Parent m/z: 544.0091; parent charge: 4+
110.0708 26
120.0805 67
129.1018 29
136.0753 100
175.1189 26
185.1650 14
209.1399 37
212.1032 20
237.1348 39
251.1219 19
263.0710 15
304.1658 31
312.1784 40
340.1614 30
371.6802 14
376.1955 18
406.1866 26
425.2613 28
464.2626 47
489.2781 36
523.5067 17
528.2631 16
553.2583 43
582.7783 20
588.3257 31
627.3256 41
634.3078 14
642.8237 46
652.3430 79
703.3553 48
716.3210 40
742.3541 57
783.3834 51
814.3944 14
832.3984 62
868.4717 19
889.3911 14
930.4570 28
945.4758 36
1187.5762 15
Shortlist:
1. HVINYDM(ox)PNQIEDYIHR (very high)
Bonds covered: 13 of 16; Protein's organism: Toxoplasma gondii; Observed mass: 2172.007 Da; Order taken from the database: H1-V2, I3-N4, N9-Q10
Annotation: 175.1189 y1, 312.1784 y2, 425.2613 y3, 588.3257 y4, 703.3553 y5, 832.3984 y6, 945.4758 y7, 1187.5762 y9, 642.8237 y10++, 237.1348 b2, 464.2626 b4, 627.3256 b5, 742.3541 b6, 371.6802 b6++, 889.3911 b7, 814.3944 y6-H2O, 528.2631 y8-H2O++, 634.3078 y10-NH3++, 209.1399 a2, 212.1032 internal PN, 263.0710 internal DM(ox), 340.1614 internal PNQ, 110.0708 immonium H, 136.0753 immonium Y

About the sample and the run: Species: Toxoplasma gondii ME49. Peptides were produced with trypsin as the protease. Instrument = Orbitrap Eclipse.